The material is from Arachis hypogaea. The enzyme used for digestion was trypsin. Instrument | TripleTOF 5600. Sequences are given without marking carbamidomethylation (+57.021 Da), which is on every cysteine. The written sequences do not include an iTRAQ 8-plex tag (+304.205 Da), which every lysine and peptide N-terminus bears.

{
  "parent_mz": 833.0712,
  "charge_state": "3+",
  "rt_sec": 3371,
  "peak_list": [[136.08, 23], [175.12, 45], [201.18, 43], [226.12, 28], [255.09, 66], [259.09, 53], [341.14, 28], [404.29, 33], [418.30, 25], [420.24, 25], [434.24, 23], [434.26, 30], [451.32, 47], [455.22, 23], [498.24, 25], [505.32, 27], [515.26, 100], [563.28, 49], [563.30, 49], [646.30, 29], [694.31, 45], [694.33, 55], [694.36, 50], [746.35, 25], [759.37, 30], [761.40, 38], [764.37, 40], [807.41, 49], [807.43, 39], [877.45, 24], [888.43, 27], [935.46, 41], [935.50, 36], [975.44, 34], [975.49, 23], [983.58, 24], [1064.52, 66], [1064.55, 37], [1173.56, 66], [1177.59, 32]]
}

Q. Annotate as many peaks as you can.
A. y1 at 175.12, y5 at 515.26, y6 at 646.30, y7 at 759.37, y8 at 888.43, y9 at 975.44, y11 at 1173.56, b1 at 434.26, b2 at 563.30, b3 at 694.33, b4 at 807.43, b5 at 935.50, b6 at 1064.52, b7 at 1177.59, y5-NH3 at 498.24, internal PGA at 226.12

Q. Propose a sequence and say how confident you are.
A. EEMLQELFPTSELMPGADR (confidence 99%)

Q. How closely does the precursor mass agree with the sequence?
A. Error -10.6 ppm vs. calculated m/z 833.0800.

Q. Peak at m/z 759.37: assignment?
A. m/z 759.37 is assigned as y7, that is, the last 7 residues (LMPGADR), charge 1+.

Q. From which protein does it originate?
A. glycerol-1-phosphatase (Ahy_B01g055084, A0A445AV48), residues 156 to 174 (other genes whose proteins hold it: 2).